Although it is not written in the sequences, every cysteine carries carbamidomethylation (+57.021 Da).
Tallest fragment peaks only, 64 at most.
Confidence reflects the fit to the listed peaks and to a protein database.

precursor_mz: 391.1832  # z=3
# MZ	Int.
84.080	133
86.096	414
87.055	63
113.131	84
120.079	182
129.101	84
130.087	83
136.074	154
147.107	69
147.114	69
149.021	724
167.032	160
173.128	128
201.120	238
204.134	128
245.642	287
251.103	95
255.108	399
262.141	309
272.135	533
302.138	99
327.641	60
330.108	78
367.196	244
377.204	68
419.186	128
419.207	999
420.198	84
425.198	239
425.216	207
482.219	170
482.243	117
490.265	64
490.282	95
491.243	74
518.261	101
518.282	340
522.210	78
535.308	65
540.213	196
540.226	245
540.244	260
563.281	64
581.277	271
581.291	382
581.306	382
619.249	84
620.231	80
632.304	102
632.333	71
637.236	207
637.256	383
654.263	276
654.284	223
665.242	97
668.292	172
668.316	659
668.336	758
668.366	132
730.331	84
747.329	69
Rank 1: DRFVNDYDK - near certain, 99%
Mods: none
Chemical formula: C51H74N14O18
Calculated mass: 1170.5306 Da
Share of listed intensity explained: 37%
Backbone bonds with an ion: 7 of 8
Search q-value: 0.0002
Protein match: Reticulocalbin-2 (RCN2, Q14257)
Residues whose order the peaks leave open: D1-R2
Marked peaks: 147.114 [y1]; 262.141 [y2]; 425.198 [y3]; 540.226 [y4]; 654.263 [y5]; 327.641 [y5++]; 272.135 [b2]; 419.207 [b3]; 518.282 [b4]; 632.304 [b5]; 747.329 [b6]; 129.101 [y1-H2O]; 130.087 [y1-NH3]; 522.210 [y4-H2O]; 637.256 [y5-NH3]; 255.108 [b2-NH3]; 84.080 [immonium K-NH3]; 87.055 [immonium N]; 120.079 [immonium F]; 136.074 [immonium Y]

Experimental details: Species sampled: Homo sapiens. Proteins were digested with trypsin. The measurements were made on TripleTOF 5600.